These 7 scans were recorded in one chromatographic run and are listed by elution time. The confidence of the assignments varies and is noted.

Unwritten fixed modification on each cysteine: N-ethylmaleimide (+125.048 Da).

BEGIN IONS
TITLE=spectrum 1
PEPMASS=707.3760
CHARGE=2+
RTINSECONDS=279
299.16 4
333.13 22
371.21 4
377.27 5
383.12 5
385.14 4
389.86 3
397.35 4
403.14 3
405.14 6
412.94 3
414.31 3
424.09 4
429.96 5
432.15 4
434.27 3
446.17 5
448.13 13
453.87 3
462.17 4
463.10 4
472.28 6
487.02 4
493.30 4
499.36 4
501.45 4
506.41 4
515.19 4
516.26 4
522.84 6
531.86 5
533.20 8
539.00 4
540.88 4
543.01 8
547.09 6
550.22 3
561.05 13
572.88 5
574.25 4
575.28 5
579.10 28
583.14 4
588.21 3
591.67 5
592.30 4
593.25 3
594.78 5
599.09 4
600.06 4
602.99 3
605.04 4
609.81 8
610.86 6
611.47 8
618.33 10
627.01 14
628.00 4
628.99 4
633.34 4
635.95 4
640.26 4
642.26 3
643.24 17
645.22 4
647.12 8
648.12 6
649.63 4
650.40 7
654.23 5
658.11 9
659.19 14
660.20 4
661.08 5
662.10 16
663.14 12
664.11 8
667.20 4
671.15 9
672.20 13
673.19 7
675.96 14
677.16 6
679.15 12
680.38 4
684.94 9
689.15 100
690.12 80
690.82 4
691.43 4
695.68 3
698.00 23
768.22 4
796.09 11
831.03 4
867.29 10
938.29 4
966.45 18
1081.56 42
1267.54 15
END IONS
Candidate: RAVQQGGVAVDGEK, probability 70%; alternatively something else, probability 30%
Precursor neutral mass: 1412.737 Da
Explained peaks: {"a3": 299.16, "y3": 333.13, "y4": 448.13, "y6": 618.33, "b6": 640.26, "b9": 867.29, "b10": 966.45, "b11": 1081.56, "b13": 1267.54}

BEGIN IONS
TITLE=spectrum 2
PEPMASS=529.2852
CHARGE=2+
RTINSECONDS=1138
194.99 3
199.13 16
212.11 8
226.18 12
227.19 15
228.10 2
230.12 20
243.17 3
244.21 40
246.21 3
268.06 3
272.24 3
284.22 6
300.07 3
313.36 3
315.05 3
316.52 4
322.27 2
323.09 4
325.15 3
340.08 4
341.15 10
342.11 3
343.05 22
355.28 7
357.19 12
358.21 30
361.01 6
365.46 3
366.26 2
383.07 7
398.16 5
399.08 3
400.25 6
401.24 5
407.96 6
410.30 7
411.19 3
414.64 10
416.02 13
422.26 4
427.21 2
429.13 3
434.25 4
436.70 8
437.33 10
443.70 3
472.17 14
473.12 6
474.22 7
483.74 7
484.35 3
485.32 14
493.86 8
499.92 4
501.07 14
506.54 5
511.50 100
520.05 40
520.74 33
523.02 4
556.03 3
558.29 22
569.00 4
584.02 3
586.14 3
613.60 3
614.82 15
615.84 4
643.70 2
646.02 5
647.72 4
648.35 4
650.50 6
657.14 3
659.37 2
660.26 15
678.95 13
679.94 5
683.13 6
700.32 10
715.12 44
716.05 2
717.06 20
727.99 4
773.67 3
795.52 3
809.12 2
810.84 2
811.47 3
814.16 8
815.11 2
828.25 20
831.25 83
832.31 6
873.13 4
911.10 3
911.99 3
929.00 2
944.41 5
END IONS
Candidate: ILNGGELGER, probability 70%; alternatively something else, probability 30%
Precursor neutral mass: 1056.556 Da
Explained peaks: {"a2": 199.13, "b2": 227.19, "b3-H2O": 323.09, "b3": 341.15, "y3-H2O": 343.05, "y3": 361.01, "b4": 398.16, "b5-H2O": 437.33, "y4": 474.22, "prec-H2O++": 520.05, "y6": 660.26, "y7-NH3": 700.32, "y7": 717.06, "y8": 831.25, "y8 13C": 832.31, "y9": 944.41}

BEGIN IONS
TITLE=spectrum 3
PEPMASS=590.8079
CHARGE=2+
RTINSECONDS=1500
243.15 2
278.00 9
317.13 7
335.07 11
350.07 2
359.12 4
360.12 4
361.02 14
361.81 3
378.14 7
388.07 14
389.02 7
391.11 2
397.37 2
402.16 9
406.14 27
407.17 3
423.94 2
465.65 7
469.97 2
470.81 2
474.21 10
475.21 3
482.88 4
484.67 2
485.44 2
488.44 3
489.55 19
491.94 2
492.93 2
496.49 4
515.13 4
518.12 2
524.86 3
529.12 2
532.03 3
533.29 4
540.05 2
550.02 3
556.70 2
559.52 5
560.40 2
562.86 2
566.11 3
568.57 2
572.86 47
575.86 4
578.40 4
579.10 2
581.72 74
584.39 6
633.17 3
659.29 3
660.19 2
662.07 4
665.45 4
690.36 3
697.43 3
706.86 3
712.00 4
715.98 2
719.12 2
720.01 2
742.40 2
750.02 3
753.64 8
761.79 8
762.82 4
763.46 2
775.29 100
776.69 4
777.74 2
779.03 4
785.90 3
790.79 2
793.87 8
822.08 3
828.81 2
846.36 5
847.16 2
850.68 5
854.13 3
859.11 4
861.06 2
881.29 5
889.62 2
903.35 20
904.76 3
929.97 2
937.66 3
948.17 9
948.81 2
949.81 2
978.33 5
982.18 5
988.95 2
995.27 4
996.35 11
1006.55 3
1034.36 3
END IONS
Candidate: YNGAPYIVQR, probability 65%; alternatively something else, probability 35%
Precursor neutral mass: 1179.601 Da
Explained peaks: {"b2": 278.00, "b3-H2O": 317.13, "b3": 335.07, "a4": 378.14, "b4-H2O": 388.07, "y3": 402.16, "b4": 406.14, "b4 13C": 407.17, "prec-H2O++": 581.72, "y6": 775.29, "y7": 846.36, "y8": 903.35}

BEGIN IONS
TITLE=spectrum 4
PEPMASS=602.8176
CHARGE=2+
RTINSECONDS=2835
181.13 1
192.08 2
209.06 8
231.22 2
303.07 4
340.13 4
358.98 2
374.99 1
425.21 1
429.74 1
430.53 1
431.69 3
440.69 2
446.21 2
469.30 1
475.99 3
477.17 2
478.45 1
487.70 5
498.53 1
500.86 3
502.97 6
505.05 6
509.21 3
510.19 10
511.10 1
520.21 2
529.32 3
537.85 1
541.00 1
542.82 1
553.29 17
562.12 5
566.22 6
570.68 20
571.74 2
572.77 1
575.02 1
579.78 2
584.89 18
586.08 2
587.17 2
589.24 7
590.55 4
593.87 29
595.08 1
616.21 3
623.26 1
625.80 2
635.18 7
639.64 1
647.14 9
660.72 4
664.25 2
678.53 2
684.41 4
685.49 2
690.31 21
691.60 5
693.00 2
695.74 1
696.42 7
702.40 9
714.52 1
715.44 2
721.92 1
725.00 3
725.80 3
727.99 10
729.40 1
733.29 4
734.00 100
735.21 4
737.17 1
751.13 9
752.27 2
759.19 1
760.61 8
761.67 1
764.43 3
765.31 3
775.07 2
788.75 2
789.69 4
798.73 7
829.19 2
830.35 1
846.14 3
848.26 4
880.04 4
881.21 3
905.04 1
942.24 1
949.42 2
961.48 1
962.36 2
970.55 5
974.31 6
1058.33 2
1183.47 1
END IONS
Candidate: TEQMVLGALDK, probability 75%; alternatively something else, probability 25%
Precursor neutral mass: 1203.621 Da
Explained peaks: {"y9++": 487.70, "b5": 589.24, "prec-H2O++": 593.87, "y6": 616.21, "b6": 702.40, "y9": 974.31, "b10": 1058.33}

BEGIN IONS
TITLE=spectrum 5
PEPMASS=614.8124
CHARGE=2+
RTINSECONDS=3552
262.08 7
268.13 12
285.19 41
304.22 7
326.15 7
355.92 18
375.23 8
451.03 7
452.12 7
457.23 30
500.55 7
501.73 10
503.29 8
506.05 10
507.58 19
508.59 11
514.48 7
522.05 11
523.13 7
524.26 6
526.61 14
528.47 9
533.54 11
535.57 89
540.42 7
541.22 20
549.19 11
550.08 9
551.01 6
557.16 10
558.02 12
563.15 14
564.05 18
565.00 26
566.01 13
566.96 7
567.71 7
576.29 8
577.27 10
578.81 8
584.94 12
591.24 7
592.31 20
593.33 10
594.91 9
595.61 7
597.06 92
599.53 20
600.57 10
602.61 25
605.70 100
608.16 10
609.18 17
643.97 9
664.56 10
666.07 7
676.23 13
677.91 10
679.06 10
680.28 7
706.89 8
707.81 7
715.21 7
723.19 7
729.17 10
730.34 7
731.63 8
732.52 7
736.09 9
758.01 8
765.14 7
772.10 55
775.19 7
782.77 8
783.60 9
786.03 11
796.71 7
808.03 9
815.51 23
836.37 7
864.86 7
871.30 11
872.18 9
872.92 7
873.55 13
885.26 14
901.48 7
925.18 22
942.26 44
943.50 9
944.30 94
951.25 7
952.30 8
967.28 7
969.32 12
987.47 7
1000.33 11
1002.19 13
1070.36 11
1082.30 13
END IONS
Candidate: SAQGLYSFIDK, probability 95%
Precursor neutral mass: 1227.610 Da
Explained peaks: {"y2": 262.08, "b5": 457.23, "y4": 522.05, "y9++": 535.57, "prec-H2O++": 605.70, "y5": 609.18, "y6": 772.10, "y7": 885.26, "y8": 942.26, "b9": 967.28, "y9": 1070.36, "b10": 1082.30}

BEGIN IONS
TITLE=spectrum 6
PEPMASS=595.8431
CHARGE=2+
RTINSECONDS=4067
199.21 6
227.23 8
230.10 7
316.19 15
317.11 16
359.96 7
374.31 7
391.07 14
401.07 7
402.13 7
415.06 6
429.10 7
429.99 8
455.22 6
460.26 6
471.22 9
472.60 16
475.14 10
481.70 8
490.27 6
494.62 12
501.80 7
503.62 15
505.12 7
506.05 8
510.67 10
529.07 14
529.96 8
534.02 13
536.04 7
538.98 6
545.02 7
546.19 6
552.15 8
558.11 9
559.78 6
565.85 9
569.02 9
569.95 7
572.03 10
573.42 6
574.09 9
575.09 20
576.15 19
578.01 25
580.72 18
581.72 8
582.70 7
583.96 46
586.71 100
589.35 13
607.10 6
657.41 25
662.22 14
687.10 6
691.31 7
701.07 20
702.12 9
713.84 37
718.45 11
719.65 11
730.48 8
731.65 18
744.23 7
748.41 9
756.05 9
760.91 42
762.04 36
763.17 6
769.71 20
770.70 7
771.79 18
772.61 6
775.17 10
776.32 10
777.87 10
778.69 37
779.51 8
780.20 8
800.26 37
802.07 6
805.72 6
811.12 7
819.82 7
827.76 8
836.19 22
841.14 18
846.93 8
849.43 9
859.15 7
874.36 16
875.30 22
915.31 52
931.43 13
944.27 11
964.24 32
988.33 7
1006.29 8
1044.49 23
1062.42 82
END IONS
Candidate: KFDVGDLVGIK, probability 95%
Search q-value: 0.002 | Precursor neutral mass: 1189.672 Da
Explained peaks: {"y3": 317.11, "b3": 391.07, "b4": 490.27, "y5 or b5-H2O": 529.07, "prec-H2O++": 586.71, "b6": 662.22, "y7": 701.07, "y7 13C": 702.12, "b7": 775.17, "y8": 800.26, "b8": 874.36, "y9": 915.31, "b9": 931.43, "b10": 1044.49, "y10": 1062.42}

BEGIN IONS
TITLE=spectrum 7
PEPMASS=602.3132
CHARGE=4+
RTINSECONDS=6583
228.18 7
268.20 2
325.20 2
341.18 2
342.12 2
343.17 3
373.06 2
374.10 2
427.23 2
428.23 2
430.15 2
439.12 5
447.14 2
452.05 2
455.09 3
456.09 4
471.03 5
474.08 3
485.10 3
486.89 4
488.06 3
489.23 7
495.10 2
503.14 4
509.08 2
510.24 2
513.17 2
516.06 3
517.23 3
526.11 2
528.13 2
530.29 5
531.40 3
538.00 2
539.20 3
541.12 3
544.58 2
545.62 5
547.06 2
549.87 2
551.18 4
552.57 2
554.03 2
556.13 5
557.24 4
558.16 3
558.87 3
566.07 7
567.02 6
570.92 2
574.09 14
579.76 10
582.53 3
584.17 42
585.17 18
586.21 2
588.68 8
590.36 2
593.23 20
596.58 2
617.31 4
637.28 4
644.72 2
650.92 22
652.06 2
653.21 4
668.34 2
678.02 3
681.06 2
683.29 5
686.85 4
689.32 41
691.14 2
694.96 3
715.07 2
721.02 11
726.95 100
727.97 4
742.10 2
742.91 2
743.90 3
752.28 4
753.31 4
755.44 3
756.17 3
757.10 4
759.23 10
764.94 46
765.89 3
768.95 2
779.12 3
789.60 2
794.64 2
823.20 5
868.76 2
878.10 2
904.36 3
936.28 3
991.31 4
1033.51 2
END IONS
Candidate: INIDTINHLVDVSTEDMHVLK, probability 98%
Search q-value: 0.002 | Precursor neutral mass: 2405.224 Da
Explained peaks: {"b2": 228.18, "y15-NH3+++ or y15-H2O+++": 574.09, "y10++ or y15+++": 579.76, "y17+++": 650.92, "y18+++": 689.32, "y19+++": 726.95, "y20-H2O+++ or b14-H2O++": 759.23, "y20+++": 764.94}

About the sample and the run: The peptides come from proteins digested with trypsin. Data were collected with CID fragmentation on Orbitrap Fusion Lumos. The fragment scans are low resolution (about ±0.5 m/z).